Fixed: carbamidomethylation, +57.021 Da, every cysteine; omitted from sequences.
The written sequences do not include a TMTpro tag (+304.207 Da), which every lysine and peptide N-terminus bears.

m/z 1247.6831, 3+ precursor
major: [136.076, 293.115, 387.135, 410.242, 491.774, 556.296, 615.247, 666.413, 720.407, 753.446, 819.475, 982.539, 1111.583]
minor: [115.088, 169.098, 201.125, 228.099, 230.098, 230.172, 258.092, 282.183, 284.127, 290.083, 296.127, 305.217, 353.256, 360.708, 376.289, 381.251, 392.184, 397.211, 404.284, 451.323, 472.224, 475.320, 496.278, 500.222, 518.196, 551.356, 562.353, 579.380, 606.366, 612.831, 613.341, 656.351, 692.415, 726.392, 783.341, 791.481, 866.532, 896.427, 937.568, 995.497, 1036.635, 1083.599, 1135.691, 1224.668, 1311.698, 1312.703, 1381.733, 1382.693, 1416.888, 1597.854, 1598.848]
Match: VAMNVYELSSAAGLPCEIDPALVVALSSQK
P(correct): 99%
Alternative assignments: n/a
Chemical formula: C153[13C]14H276N36[15N]4O51S2 | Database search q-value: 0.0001 | Protein: Nck-associated protein 1 (Nckap1, P28660) | Location: 954-983 | Taxon: Mus musculus
Ion assignments:
136.076  immonium Y
169.098  int. PA
201.125  int. LS
230.098  int. PC-CO
258.092  int. PC
282.183  int. PAL
284.127  int. DPA
290.083  int. CE
293.115  int. YE
305.217  tag ion
376.289  a1
381.251  int. PALV
387.135  int. PCE
392.184  int. VYE
397.211  int. IDPA
404.284  b1
451.323  y1
475.320  b2
500.222  int. LPCE
518.196  int. CEID
551.356  int. PALVVA
562.353  y2-NH3
579.380  y2
606.366  b3
615.247  int. PCEID
666.413  y3
692.415  a4
720.407  b4
753.446  y4
791.481  a5
819.475  b5
866.532  y5
937.568  y6
982.539  b6
1036.635  y7
1111.583  b7
1224.668  b8
1311.698  b9
1312.703  b9 isotope
1416.888  y11

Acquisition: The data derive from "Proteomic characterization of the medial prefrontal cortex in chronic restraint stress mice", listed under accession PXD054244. The biological source of the sample is Mus musculus. The sample: material: medial prefrontal cortex. The proteins had been digested by trypsin. The measurements were made on Orbitrap Fusion Lumos.